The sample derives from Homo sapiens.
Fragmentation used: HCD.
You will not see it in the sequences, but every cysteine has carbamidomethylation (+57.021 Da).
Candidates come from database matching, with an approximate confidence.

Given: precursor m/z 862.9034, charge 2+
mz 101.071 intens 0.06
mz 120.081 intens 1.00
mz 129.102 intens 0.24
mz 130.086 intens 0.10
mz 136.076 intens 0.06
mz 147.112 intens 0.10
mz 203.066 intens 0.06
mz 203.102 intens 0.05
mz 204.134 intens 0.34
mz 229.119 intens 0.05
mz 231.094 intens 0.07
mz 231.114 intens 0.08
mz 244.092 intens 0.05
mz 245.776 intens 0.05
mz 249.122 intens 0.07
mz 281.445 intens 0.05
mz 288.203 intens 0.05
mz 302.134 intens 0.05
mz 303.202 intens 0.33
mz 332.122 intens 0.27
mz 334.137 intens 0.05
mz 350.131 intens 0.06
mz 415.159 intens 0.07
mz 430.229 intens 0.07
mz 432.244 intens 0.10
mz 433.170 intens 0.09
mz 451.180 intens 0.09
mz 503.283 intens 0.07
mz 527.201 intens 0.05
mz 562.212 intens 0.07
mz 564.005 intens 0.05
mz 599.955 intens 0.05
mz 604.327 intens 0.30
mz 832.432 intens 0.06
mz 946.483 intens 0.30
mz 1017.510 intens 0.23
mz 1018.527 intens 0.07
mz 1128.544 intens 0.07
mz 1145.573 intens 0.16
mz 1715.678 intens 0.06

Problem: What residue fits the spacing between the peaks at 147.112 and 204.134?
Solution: Between the peaks lies a gap of 57.022, matching glycine (G), for which the residue mass is 57.021.

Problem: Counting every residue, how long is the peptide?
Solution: It has 16 residues.

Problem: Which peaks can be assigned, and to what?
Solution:
y1+ +K	147.112
y2+ +G	204.134
y3+ +V	303.202
y4+ +E	432.244
y5+ +A	503.283
y6+ +T	604.327
y9+ +DQV	946.483
y10+ +A	1017.510
y11+ +Q	1145.573
b2+ +DS	203.066
b3+ +F	350.131
b4+ +T	451.180
y1-H2O+	129.102
y1-NH3+	130.086
y11-NH3+	1128.544
b3-H2O+	332.122
b4-H2O+	433.170
b5-H2O+	562.212
internal-EV	229.119
internal-FT-H2O	231.114
internal-DQ	244.092
internal-FT	249.122
internal-TAE	302.134
imm(Q)	101.071
imm(F)	120.081

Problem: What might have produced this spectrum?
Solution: {"DSFTEQADQVTAEVGK": "99%"}

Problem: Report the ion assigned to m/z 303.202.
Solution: The peak at m/z 303.202 comes from y3+, that is, the last 3 residues (VGK), charge 1+.

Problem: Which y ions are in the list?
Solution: y1, y2, y3, y4, y5, y6, y9, y10 and y11.

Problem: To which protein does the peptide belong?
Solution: Dihydropteridine reductase (QDPR, P09417), residues 58 to 73.